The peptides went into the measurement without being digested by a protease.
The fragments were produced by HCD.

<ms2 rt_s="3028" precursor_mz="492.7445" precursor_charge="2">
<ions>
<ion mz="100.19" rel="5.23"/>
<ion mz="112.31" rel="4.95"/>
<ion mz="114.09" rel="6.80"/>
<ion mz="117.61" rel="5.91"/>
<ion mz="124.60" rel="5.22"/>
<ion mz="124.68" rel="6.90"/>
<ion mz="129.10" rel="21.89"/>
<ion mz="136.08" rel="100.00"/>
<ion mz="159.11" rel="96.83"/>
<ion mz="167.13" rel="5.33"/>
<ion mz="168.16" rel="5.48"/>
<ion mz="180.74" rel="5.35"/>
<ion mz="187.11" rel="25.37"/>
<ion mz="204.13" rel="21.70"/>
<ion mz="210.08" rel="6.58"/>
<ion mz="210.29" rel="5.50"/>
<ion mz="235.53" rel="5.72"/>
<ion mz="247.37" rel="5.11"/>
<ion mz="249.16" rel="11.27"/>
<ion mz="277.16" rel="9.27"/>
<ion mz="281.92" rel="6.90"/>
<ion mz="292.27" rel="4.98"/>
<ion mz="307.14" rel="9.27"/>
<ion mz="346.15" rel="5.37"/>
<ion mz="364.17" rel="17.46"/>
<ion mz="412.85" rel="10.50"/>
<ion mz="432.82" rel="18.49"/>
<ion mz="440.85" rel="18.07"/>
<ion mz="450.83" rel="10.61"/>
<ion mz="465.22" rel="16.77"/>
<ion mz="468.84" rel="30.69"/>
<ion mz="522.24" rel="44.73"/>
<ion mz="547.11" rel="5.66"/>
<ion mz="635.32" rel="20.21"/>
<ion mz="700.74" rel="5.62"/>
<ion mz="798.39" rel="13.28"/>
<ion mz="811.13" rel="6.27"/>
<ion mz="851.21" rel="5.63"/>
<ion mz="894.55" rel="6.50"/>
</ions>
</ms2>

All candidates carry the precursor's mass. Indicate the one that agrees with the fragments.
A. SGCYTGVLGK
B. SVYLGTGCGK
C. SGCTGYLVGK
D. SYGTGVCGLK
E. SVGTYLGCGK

Answer: B
Matched b and y ions by option: 1 for A, 8 for B, 1 for C, 0 for D and 5 for E.

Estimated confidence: 0.99
Annotation:
| m/z | ion |
|---|---|
| 129.10 | y1-H2O |
| 136.08 | Y immonium |
| 159.11 | a2 |
| 187.11 | b2 |
| 204.13 | y2 |
| 249.16 | int. YL-CO |
| 277.16 | int. YL |
| 307.14 | y3 |
| 346.15 | y4-H2O |
| 364.17 | y4 |
| 465.22 | y5 |
| 522.24 | y6 |
| 635.32 | y7 |
| 798.39 | y8 |